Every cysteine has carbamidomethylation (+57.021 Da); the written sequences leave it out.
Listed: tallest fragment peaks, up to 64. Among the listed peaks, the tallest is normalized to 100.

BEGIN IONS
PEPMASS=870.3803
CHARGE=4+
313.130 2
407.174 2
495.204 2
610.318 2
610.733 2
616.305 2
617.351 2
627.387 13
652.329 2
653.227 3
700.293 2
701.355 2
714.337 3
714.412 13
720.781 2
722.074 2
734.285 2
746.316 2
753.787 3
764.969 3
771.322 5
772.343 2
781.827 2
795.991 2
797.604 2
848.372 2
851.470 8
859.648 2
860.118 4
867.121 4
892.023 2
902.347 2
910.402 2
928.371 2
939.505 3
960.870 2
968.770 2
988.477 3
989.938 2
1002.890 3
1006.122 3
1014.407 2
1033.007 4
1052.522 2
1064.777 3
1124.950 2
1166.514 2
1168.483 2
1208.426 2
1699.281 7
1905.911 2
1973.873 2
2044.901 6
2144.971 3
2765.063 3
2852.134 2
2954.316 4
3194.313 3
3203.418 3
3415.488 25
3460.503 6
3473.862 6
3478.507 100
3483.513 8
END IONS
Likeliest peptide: M(+15.99)EWNYDAQVNAQQWADKCTFSHSPIELR with a calcium ion in place of two protons (+37.947 Da) (unlocalised)
Confidence: 0.40
Could also be: something else 0.60
Labelled peaks: 616.305 = y15+++; 627.387 = y5; 714.412 = y6; 851.470 = y7; 1006.122 = y25+++; 2852.134 = b23; 3478.507 = p

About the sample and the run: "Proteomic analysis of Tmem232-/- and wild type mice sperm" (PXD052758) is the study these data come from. Sample origin: Mus musculus. Experimental condition: material: sperm from caudal epididymis; time: 8 weeks old; multiplexed genotypes: Tmem232 knockout and wild type. Proteins were subjected to digestion with trypsin. The mass spectrometer was timsTOF Pro. Processing: isotope clusters collapsed and converted to charge 1; other peaks left as measured.